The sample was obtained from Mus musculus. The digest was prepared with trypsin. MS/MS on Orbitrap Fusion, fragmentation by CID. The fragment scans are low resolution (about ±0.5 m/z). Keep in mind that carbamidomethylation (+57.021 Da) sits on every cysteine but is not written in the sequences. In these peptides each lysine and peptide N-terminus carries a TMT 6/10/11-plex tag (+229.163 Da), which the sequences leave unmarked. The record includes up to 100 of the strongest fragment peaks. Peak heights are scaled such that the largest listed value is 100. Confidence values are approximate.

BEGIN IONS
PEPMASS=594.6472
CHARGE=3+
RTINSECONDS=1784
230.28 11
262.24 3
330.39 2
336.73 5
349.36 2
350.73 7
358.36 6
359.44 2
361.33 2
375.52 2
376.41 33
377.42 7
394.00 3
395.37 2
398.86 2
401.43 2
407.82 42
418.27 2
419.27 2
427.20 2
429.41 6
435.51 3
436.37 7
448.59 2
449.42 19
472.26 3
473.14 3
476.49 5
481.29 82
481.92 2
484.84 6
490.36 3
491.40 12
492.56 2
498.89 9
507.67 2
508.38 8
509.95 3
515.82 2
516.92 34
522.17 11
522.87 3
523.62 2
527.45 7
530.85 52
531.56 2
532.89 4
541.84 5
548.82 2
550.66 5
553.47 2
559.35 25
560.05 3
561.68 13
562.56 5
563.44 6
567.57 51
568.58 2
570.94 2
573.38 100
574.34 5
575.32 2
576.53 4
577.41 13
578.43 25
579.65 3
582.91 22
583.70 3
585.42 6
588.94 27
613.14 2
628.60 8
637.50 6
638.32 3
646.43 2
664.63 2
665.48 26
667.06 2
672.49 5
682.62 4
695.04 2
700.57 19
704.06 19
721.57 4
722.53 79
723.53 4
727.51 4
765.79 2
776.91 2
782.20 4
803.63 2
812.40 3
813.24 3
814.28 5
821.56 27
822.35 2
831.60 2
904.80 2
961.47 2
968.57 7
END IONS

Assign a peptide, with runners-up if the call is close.
* VFSHNM(ox)VGSSDK - very strong

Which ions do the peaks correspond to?
b_6++: 481.29
y_5: 722.53
b_7++: 530.85
b_5++: 407.82
y_1: 376.41
parent-H2O+++: 588.94
y_6: 821.56
y_4: 665.48
y_3: 578.43
b_8++: 559.35
b_4: 700.57
b_11++: 704.06
y_2: 491.40
y_7: 968.57
y_1 M+1: 377.42
y_1-H2O: 358.36
b_3: 563.44
y_7++: 484.84
y_8++: 541.84
y_11++: 727.51
y_5 M+1: 723.53
b_10++: 646.43
y_2 M+1: 492.56

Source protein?
Myosin-binding protein C, cardiac-type (Mybpc3, O70468), residues 1135 to 1146.

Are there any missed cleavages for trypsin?
Missed cleavages: none.